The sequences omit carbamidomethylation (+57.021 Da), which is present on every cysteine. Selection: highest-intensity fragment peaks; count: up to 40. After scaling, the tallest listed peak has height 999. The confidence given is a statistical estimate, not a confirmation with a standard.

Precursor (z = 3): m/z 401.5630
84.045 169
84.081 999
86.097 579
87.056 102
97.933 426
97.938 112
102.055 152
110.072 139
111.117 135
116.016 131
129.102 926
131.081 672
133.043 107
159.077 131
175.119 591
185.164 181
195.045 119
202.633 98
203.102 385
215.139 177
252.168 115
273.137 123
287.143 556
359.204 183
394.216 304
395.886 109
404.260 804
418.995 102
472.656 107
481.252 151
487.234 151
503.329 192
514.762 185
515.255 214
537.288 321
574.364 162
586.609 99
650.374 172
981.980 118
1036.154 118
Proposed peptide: KLEEEAVTKR (0.99)
Modifications: none | Elemental formula: C51H91N15O18 | Monoisotopic mass: 1201.6667 Da | Share of listed intensity explained: 39% | Measured neutral mass: 1201.667 Da | Residues whose order the peaks leave open: K1-L2, T8-K9
Fragment assignments:
* 84.045 = imm. E-18
* 84.081 = imm. K-17
* 86.097 = imm. L/I
* 102.055 = imm. E
* 175.119 = y1
* 202.633 = y3^2
* 252.168 = y4^2
* 395.886 = parent-17^3
* 404.260 = y3
* 481.252 = y8^2
* 503.329 = y4
* 574.364 = y5

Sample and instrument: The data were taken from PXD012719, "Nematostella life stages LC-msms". organism=Nematostella vectensis. The proteins were cleaved with trypsin. Setup: Q Exactive, HCD.